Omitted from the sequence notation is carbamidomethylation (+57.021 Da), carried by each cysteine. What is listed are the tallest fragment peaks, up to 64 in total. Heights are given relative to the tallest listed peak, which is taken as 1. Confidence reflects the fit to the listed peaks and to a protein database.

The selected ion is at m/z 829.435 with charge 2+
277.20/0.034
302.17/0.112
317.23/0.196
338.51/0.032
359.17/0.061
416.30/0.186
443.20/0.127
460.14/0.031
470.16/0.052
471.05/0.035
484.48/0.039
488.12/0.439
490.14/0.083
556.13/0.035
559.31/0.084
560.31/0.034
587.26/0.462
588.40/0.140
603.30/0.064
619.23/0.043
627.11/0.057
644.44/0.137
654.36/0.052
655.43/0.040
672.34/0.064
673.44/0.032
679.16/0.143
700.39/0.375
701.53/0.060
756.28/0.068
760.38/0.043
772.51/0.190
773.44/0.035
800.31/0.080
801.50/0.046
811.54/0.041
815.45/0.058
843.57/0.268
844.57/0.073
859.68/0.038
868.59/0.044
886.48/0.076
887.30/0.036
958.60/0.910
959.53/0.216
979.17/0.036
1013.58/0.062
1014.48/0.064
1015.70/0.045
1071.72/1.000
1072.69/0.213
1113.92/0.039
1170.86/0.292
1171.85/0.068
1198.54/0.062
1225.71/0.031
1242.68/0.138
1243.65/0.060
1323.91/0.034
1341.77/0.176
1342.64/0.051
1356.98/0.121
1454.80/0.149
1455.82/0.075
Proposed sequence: N(deam)WWVIDAQDIVLGK, probability 98%
PTMs: deamidation on N1; Formula: C78H116N18O22; Theoretical neutral mass: 1656.8512 Da; Intensity explained: 83%
Marked peaks: 1071.72 y10 | 958.60 y9 | 587.26 b4 | 488.12 b3 | 700.39 b5 | 1170.86 y11 | 843.57 y8 | 959.53 y9 isotope | 1072.69 y10 isotope | 317.23 y3 | 772.51 y7 | 416.30 y4 | 1341.77 b11 | 1454.80 b12 | 679.16 y12^2+ | 588.40 b4 isotope | 1242.68 b10 | 644.44 y6 | 1356.98 y12 | 302.17 b2 | 559.31 a4 | 886.48 b7 | 1455.82 b12 isotope | 844.57 y8 isotope | 1171.85 y11 isotope | 1014.48 b8 | 672.34 a5 | 701.53 b5 isotope | 1243.65 b10 isotope | 815.45 b6 | 470.16 b3-H2O | 1342.64 b11 isotope | 868.59 b7-H2O | 887.30 b7 isotope | 773.44 y7 isotope | 1225.71 b10-NH3

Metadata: Species of origin: Cutibacterium granulosum DSM 20700. The protease used was trypsin. MS2 spectra: CID, acquired on Orbitrap Fusion Lumos. Fragment m/z values are accurate only to about 0.5.